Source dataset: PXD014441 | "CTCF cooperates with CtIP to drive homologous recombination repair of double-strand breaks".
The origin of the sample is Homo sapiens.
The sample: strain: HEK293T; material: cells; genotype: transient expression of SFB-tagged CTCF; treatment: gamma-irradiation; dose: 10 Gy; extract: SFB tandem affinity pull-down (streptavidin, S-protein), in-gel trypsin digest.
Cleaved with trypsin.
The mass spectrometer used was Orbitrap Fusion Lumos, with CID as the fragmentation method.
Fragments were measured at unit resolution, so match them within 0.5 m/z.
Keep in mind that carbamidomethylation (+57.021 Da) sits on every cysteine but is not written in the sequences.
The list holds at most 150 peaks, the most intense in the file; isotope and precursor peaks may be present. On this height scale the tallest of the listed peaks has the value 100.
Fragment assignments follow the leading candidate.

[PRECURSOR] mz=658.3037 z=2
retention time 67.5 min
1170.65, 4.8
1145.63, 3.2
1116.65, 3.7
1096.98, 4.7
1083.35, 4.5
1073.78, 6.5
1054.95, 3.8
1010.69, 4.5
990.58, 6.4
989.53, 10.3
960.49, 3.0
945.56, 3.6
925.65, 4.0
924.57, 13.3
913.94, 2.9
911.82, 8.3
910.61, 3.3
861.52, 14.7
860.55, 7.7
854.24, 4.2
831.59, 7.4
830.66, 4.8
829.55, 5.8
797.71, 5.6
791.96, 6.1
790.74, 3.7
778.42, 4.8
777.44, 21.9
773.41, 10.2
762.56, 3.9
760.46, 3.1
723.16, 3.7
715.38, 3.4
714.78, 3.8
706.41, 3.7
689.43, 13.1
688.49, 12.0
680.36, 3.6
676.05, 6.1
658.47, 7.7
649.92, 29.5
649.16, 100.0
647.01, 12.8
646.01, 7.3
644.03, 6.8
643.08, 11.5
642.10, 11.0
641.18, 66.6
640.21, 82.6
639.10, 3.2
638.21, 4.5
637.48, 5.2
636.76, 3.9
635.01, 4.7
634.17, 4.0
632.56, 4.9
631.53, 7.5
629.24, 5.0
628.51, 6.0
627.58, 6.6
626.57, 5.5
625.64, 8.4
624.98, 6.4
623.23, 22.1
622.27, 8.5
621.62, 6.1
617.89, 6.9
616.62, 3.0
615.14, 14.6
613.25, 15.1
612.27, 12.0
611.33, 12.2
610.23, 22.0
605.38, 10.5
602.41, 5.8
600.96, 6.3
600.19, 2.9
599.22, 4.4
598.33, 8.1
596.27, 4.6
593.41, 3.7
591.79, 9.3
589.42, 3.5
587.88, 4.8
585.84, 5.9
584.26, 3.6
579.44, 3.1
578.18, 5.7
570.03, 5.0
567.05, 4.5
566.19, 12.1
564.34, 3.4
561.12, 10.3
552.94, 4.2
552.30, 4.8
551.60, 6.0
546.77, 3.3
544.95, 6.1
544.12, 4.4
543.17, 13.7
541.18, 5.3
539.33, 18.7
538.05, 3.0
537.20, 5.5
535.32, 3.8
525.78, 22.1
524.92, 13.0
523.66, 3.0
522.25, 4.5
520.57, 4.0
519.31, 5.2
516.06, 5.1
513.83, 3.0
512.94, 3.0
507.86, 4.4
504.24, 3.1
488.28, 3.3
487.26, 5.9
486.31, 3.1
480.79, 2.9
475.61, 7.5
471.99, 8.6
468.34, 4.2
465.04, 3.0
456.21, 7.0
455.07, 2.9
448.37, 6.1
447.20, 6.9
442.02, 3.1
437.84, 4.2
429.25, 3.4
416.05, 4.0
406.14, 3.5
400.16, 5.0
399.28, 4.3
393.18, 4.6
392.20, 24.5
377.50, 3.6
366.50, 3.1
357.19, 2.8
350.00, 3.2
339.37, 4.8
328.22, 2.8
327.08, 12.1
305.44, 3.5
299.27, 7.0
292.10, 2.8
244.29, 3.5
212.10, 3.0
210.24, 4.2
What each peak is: 299.27 a3, 327.08 b3, 392.20 y3, 393.18 y3 M+1, 456.21 b4, 539.33 y4, 543.17 b5, 544.12 b5 M+1, 610.23 y5, 649.16 precursor-H2O++, 689.43 b6-NH3, 706.41 b6, 773.41 y6, 777.44 b7, 778.42 b7 M+1, 924.57 b8, 925.65 b8 M+1, 989.53 y8, 990.58 y8 M+1
Best match: (+27.99)-NALESYAFNMK
Estimated confidence: probable
Molecular formula: C58H86N14O19S; Matched intensity: 25%; Backbone bonds with an ion: 6 of 10; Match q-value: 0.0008